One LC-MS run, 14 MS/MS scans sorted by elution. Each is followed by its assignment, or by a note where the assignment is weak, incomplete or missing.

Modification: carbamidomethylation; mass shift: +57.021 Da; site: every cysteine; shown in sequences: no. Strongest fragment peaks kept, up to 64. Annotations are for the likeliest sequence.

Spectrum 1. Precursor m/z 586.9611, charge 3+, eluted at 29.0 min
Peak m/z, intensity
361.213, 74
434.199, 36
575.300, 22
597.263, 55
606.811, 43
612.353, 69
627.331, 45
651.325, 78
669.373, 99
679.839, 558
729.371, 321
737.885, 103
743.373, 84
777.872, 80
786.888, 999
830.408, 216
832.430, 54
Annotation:
361.213	y3 +SVR
830.408	y7
651.325	y11^2
679.839	y12^2 +G
729.371	y13^2 +V
786.888	y14^2 +D
777.872	y14-H2O^2
Candidate: SVDVGSLRDPQEDSVR
Posterior probability: 90%
Calculated mass: 1757.8544 Da; Peptide ends: one end was not made by the enzyme

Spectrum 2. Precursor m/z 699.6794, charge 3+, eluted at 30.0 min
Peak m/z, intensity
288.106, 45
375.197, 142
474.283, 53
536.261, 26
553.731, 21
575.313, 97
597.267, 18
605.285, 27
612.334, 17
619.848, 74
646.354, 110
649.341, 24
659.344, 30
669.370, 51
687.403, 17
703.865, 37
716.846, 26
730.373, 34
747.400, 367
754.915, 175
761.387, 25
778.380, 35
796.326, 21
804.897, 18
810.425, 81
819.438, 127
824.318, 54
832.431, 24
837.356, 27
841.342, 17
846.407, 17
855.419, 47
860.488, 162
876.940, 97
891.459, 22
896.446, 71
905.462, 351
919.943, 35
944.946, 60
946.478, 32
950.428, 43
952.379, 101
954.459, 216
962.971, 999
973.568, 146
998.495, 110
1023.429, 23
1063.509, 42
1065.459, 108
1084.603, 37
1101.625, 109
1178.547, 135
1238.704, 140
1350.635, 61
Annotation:
375.197	y4
575.313	y6 +TV
646.354	y7 +A
747.400	y8 +T
860.488	y9 +I
973.568	y10 +L
1101.625	y11 +Q
1238.704	y12 +H
619.848	y12^2
754.915	y15^2 +GGK[Formyl]
819.438	y16^2 +E
876.940	y17^2 +D
905.462	y18^2 +G
962.971	y19^2 +D
998.495	y20^2 +A
1350.635	b13
730.373	y8-NH3
1084.603	y11-NH3
810.425	y16-H2O^2
896.446	y18-H2O^2
954.459	y19-NH3^2
841.342	b9-H2O
553.731	b11-H2O^2
Candidate: TADGDEGGK[Formyl]HQLITATVNGGK
Posterior probability: 90%
Calculated mass: 2096.0134 Da

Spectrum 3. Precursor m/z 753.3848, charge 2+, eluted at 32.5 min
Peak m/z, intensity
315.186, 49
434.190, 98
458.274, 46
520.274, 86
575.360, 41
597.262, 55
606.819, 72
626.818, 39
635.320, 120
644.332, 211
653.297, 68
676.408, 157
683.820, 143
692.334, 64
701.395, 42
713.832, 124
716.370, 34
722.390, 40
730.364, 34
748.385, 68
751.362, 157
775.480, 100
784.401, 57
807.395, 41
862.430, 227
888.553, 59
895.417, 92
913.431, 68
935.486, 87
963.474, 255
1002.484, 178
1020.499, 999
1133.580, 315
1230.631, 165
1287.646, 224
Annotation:
520.274	y5
748.385	y7 +S[Formyl]I
862.430	y8 +N
963.474	y9 +T
1020.499	y10 +G
1133.580	y11 +L
1230.631	y12 +P
1287.646	y13 +G
644.332	b7
730.364	y7-H2O
1002.484	y10-H2O
606.819	y12-H2O^2
635.320	y13-H2O^2
Candidate: FAGPLGTNS[Formyl]ISTNAK
Posterior probability: 80%

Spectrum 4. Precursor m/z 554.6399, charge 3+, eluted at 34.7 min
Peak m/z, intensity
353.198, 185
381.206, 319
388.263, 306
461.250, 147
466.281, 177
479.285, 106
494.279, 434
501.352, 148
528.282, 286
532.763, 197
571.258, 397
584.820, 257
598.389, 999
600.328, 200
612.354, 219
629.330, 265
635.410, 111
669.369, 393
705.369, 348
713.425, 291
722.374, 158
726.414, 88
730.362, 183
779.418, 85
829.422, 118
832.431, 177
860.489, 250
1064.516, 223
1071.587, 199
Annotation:
388.263	y4
598.389	y6 +PL
713.425	y7 +D
860.489	y8 +F
1071.587	y11 +GGP
584.820	y12^2 +P
494.279	b4
705.369	b7 +PGG
1064.516	b10 +PFD
532.763	b10^2
466.281	a4
Candidate: DKLHPGGPFDPLGLAK
Posterior probability: 90%
Calculated mass: 1660.8937 Da; Peptide ends: one end was not made by the enzyme

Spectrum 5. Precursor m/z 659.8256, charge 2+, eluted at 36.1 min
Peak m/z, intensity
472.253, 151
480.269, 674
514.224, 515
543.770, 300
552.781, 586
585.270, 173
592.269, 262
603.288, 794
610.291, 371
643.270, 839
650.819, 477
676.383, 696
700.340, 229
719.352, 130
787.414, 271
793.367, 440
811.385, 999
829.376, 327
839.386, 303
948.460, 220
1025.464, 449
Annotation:
480.269	y3 +WFK
676.383	y5 +PV
610.291	y9^2
514.224	b4
643.270	b5 +E
839.386	b7 +PV
1025.464	b8 +W
787.414	y6-H2O
650.819	precursor-H2O^2
Candidate: VDFKEPVWFK with an aluminium ion in place of three protons (+23.958 Da) (unlocalised)
Posterior probability: 90%

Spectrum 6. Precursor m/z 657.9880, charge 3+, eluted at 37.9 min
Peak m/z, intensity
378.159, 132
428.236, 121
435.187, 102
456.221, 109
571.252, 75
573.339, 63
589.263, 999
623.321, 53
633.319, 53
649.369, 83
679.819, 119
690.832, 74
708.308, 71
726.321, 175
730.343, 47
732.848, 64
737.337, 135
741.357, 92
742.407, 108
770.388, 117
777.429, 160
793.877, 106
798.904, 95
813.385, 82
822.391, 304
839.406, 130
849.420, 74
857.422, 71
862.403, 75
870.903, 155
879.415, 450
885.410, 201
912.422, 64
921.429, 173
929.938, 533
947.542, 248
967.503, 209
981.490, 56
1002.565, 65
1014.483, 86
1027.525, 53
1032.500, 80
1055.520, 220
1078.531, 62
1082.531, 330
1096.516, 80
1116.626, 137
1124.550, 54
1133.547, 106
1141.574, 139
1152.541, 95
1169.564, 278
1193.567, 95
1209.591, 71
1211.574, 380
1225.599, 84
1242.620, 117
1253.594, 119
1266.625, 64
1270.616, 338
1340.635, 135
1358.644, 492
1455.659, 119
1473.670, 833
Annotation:
435.187	y4
589.263	y6 +PG
726.321	y7 +H
839.406	y8 +L
967.503	y9 +K
1082.531	y10 +D
1211.574	y11 +E
1358.644	y12 +F
679.819	y12^2
1473.670	y13 +D
737.337	y13^2
793.877	y14^2 +L
822.391	y15^2 +G
879.415	y16^2 +N
929.938	y17^2 +T
1133.547	b10
571.252	y6-H2O
708.308	y7-H2O
1193.567	y11-H2O
1340.635	y12-H2O
1455.659	y13-H2O
813.385	y15-H2O^2
870.903	y16-NH3^2
921.429	y17-NH3^2
Candidate: ITNGLDFEDKLHPGGPFD
Posterior probability: 99%
Calculated mass: 1970.9374 Da; Peptide ends: one end was not made by the enzyme

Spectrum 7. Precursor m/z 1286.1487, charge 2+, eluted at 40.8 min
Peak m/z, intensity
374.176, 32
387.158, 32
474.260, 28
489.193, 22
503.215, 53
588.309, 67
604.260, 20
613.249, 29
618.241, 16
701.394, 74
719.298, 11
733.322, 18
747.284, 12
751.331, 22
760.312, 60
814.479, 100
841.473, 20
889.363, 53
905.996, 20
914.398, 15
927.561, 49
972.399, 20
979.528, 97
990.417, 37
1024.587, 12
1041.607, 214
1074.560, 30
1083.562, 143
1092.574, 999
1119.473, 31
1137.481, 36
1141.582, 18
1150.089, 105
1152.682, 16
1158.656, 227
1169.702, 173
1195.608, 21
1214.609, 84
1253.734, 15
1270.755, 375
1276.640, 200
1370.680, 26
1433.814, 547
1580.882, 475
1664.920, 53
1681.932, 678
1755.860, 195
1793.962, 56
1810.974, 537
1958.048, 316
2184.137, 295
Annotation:
474.260	y4
588.309	y5 +N
701.394	y6 +L
814.479	y7 +L
927.561	y8 +I
1041.607	y9 +N
1169.702	y10 +K
1270.755	y11 +T
1433.814	y12 +Y
1580.882	y13 +F
1681.932	y14 +T
841.473	y14^2
1810.974	y15 +E
905.996	y15^2
1958.048	y16 +F
979.528	y16^2
2184.137	y18 +PE
1092.574	y18^2
1150.089	y19^2 +D
1214.609	y20^2 +E
387.158	b4
613.249	b6 +PE
760.312	b7 +F
889.363	b8 +E
990.417	b9 +T
1137.481	b10 +F
1024.587	y9-NH3
1152.682	y10-NH3
1253.734	y11-NH3
1664.920	y14-NH3
1793.962	y15-NH3
1083.562	y18-H2O^2
1141.582	y19-NH3^2
972.399	b9-H2O
1119.473	b10-H2O
1276.640	precursor-H2O^2
503.215	int. PEFE
604.260	int. PEFET
751.331	int. PEFETF
Candidate: AAEDPEFETFYTKNILLNEGIR at M+1
Posterior probability: 99%
Calculated mass: 2569.2700 Da

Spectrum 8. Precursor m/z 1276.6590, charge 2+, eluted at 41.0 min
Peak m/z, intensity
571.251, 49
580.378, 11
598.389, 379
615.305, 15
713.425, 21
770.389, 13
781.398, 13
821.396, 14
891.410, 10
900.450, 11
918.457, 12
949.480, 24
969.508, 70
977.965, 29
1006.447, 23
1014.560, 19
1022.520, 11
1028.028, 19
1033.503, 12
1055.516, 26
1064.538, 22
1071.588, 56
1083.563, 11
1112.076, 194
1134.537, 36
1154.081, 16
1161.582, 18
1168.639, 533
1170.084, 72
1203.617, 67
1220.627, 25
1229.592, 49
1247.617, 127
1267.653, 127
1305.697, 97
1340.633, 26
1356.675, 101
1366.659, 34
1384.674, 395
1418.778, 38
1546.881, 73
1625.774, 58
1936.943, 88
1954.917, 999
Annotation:
598.389	y6
713.425	y7 +D
1014.560	y10 +GPF
1071.588	y11 +G
1168.639	y12 +P
1305.697	y13 +H
1418.778	y14 +L
1546.881	y15 +K
969.508	y18^2 +FED
1083.563	y20^2 +LD
1112.076	y21^2 +G
615.305	b6
891.410	b8 +FE
1006.447	b9 +D
1134.537	b10 +K
1247.617	b11 +L
1384.674	b12 +H
1954.917	b18
977.965	b18^2
1203.617	b23^2
1229.592	b11-H2O
1366.659	b12-H2O
1936.943	b18-H2O
1356.675	a12
1267.653	precursor-H2O^2
571.251	int. PGGPFD
Candidate: ITN[Deamidated]GLDFEDKLHPGGPFDPLGLAK
Posterior probability: 95%
Calculated mass: 2551.2959 Da

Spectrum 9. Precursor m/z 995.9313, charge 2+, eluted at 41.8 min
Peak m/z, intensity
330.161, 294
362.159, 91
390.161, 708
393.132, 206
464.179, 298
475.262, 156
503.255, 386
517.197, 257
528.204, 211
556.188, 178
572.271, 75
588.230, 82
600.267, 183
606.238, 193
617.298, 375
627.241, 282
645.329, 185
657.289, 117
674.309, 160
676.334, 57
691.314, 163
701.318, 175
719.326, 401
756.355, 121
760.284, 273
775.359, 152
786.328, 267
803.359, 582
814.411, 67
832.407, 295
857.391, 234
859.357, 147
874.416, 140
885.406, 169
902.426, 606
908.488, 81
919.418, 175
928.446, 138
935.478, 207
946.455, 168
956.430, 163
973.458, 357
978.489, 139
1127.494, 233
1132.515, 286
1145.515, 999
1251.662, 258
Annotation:
517.197	y4
760.284	y7 +AGD
859.357	y8 +V
330.161	b3 +SEI
719.326	b6 +PEY
832.407	b7 +L
946.455	b8 +N
1132.515	b10 +GE
701.318	b6-H2O
814.411	b7-H2O
928.446	b8-H2O
503.255	int. IPEY
617.298	int. PEYLN
Candidate: SEIPEYLNGEVAGDYGYD
Posterior probability: 90%
Calculated mass: 1989.8480 Da; Peptide ends: one end was not made by the enzyme

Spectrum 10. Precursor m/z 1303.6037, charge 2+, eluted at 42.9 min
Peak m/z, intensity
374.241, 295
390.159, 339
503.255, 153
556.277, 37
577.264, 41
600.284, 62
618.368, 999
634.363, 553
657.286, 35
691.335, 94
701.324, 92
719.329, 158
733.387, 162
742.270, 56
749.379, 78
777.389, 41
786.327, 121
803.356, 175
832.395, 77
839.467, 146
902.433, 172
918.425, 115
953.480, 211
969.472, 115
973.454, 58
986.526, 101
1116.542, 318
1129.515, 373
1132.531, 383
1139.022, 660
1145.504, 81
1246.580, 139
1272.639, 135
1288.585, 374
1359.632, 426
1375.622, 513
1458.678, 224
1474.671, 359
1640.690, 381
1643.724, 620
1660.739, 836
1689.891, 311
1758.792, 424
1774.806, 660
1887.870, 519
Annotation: no assignments
Candidate: no confident match

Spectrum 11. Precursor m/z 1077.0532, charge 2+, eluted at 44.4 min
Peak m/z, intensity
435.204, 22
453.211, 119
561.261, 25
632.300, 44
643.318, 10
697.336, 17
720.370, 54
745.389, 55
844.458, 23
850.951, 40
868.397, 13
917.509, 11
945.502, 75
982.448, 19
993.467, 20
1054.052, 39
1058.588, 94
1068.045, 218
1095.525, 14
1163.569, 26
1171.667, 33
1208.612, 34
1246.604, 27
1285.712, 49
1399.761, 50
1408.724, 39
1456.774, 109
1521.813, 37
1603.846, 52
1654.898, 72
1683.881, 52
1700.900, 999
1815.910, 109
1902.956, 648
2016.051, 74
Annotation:
561.261	y5
632.300	y6 +A
745.389	y7 +I
844.458	y8 +V
945.502	y9 +T
1058.588	y10 +L
1171.667	y11 +L
1285.712	y12 +N
1399.761	y13 +N
1456.774	y14 +G
1603.846	y15 +F
1700.900	y16 +P
850.951	y16^2
1815.910	y17 +D
1902.956	y18 +S
2016.051	y19 +L
453.211	b4
697.336	b6 +PF
868.397	b8 +GN
982.448	b9 +N
1095.525	b10 +L
1208.612	b11 +L
1408.724	b13 +TV
1521.813	b14 +I
720.370	y14-NH3^2
1683.881	y16-NH3
435.204	b4-H2O
1068.045	precursor-H2O^2
643.318	int. PFGNNL
Candidate: HLSDPFGNNLLTVIAGT[Formyl]AER
Posterior probability: 85%
Calculated mass: 2152.0913 Da

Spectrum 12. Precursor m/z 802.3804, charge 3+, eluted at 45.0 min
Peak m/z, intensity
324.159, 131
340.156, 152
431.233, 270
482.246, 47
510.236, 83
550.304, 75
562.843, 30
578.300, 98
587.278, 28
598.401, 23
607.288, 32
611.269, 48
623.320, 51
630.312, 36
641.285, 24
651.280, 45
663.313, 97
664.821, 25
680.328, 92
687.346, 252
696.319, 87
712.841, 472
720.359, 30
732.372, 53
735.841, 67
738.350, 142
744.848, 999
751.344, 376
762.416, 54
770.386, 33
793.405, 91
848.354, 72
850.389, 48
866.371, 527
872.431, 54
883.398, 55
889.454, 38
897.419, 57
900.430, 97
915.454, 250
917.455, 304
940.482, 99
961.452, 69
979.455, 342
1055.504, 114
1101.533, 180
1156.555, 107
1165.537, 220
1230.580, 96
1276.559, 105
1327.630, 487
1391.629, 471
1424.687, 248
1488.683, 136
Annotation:
607.288	y5
751.344	y7 +GS
866.371	y8 +D
979.455	y9 +L
1165.537	y10 +W
1391.629	y12 +PE
696.319	y12^2
1488.683	y13 +P
744.848	y13^2
431.233	b3 +LVW[Dioxidation]
578.300	b4 +F
732.372	b6 +PG
917.455	b8 +AN
687.346	y7-CH4SO
848.354	y8-H2O
915.454	y9-CH4SO
961.452	y9-H2O
1101.533	y10-CH4SO
1230.580	y11-CH4SO
1276.559	y11-H2O
1327.630	y12-CH4SO
1424.687	y13-CH4SO
712.841	y13-CH4SO^2
735.841	y13-H2O^2
900.430	b8-NH3
550.304	a4
889.454	a8
324.159	int. PPE
510.236	int. PPEW
623.320	int. PPEWL
738.350	int. PPEWLD
Candidate: LVW[Dioxidation]FPGANPPEWLDGSM[Oxidation]IGDR
Posterior probability: 85%
Calculated mass: 2404.1158 Da

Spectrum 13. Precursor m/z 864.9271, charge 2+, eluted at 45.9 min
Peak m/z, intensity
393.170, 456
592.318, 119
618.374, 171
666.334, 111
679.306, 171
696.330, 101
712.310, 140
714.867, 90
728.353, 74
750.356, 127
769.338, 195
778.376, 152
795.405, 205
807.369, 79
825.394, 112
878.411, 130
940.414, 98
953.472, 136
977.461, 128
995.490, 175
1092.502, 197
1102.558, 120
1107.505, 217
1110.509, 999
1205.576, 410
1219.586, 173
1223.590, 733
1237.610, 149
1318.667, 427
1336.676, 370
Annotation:
393.170	y4
795.405	b9
995.490	b11 +AE
1110.509	b12 +D
1223.590	b13 +L
1336.676	b14 +L
592.318	b7-NH3
778.376	b9-NH3
977.461	b11-H2O
1092.502	b12-H2O
1205.576	b13-H2O
1318.667	b14-H2O
Candidate: VAGNGPLGEAEDLLYPGG
Posterior probability: 90%
Calculated mass: 1727.8366 Da; Peptide ends: one end was not made by the enzyme

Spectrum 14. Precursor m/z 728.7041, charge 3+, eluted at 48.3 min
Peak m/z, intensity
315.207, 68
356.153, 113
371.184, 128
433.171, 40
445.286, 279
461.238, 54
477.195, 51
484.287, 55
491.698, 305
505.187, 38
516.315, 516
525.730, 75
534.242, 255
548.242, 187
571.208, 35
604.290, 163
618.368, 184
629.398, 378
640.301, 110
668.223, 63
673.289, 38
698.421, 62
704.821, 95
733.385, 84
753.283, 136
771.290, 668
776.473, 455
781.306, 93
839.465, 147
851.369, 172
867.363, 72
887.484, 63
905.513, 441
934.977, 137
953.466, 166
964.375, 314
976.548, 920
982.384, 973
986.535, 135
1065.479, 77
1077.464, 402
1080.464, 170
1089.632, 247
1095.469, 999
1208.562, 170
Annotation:
516.315	y5
629.398	y6 +I
315.207	y6^2
776.473	y7 +F
905.513	y8 +E
976.548	y9 +A
1089.632	y10 +L
771.290	b7
982.384	b9 +PN
1095.469	b10 +I
1208.562	b11 +L
753.283	b7-H2O
964.375	b9-H2O
1077.464	b10-H2O
461.238	int. LAEF
668.223	int. PYGD[Cation:Al]PN
Candidate: ISNPYGDPNILAEFIAGQLK with an aluminium ion in place of three protons (+23.958 Da) (unlocalised)
Posterior probability: 40%

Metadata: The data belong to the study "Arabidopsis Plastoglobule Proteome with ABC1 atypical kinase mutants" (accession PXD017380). This sample is of Arabidopsis thaliana origin. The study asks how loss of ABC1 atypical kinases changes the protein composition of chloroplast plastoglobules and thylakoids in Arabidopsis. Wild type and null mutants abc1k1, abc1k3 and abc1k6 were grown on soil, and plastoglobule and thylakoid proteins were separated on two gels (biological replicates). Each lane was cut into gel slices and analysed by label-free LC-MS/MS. The sample: strain: Col-0; time: 2.5 weeks growth; medium: soil, 16 hour photoperiod. The enzyme used for digestion was trypsin. Instrument: Q Exactive.